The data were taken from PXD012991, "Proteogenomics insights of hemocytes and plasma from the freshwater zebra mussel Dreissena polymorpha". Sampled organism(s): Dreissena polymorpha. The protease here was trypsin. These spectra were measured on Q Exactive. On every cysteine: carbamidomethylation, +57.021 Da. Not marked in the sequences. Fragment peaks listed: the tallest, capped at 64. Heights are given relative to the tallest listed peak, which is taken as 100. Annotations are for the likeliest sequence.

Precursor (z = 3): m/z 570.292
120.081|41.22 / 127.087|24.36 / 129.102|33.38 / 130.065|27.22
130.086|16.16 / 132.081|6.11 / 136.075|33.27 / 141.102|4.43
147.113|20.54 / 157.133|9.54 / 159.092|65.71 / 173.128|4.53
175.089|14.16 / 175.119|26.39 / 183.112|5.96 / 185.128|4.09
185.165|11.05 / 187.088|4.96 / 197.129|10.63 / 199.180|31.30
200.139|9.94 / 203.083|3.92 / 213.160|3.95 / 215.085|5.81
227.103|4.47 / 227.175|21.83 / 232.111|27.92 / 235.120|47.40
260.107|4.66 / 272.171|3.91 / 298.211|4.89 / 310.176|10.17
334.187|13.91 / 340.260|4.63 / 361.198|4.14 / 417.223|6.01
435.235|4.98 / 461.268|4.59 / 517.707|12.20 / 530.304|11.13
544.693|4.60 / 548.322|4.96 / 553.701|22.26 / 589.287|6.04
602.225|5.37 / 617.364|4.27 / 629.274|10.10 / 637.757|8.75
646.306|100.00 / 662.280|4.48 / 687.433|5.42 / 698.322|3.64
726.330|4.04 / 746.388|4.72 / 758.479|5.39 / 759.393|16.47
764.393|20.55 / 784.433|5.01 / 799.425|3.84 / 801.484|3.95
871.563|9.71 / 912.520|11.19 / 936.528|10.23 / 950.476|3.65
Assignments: y1 175.12; y2 361.20; y4 589.29; y5 646.31; y6 759.39; b2 235.12; b3 334.19; b4 435.24; b5 548.32; b7 764.39; b8 950.48; y5-17 629.27; b4-18 417.22; b5-18 530.30; b7-18 746.39; immonium W 159.09
Best hit: PHVTITDWLGNNWR (very high, 99%)
Modifications: none | Chemical formula: C78H113N23O21 | Calculated monoisotopic mass: 1707.8481 Da | Matched intensity: 39% | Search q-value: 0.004 | Protein: phosphoenolpyruvate carboxykinase (GTP) (DPMN_174514, A0A9D4E6I1) | Species: Dreissena polymorpha | Residues the ladder does not order: P1-H2, T6-D7